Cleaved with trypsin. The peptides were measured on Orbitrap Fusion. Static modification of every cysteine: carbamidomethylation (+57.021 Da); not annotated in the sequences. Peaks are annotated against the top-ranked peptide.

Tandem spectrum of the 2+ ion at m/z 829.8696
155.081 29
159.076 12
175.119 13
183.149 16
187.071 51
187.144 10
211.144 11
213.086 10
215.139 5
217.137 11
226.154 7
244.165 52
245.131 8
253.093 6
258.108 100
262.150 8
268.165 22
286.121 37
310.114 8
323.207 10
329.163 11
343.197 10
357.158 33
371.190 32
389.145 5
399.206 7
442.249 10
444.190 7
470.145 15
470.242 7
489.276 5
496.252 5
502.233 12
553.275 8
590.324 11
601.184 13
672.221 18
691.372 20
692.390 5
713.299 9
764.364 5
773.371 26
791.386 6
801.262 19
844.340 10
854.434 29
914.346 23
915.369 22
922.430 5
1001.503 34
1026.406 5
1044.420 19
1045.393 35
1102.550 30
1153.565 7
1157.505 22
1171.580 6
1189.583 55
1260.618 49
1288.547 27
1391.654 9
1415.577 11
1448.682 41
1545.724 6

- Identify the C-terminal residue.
  It is lysine (K).

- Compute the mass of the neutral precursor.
  1657.725 Da [(m/z − 1.00728) × 2].

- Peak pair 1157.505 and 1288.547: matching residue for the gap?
  Observed 131.042, residue mass 131.040, matched to methionine (M).

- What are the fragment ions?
  244.165 is y2 +PK | 496.252 is y4 +HD | 553.275 is y5 +G | 713.299 is y6 +C | 844.340 is y7 +M | 915.369 is y8 +A | 1044.420 is y9 +E | 1157.505 is y10 +L | 1288.547 is y11 +M | 187.071 is b2 +DA | 258.108 is b3 +A | 371.190 is b4 +I | 502.233 is b5 +M | 1415.577 is b13 | 226.154 is y2-H2O | 1026.406 is y9-H2O | 159.076 is a2 | 343.197 is a4 | 310.114 is internal GHD | 470.145 is internal CGHD

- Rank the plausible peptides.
  #1 DAAIMLEAMCGHDPK (99%)
Probable second peptide in the scan: LPGMASTFYTTQVSR (2+), giving 175.119 is y1 | 211.144 is b2 | 262.150 is y2 | 268.165 is b3 | 399.206 is b4 | 470.242 is b5 | 489.276 is y4 | 590.324 is y5 | 691.372 is y6 | 854.434 is y7 | 1001.503 is y8 | 1102.550 is y9 | 1189.583 is y10 | 1260.618 is y11 | 1391.654 is y12 | 1448.682 is y13 | 1545.724 is y14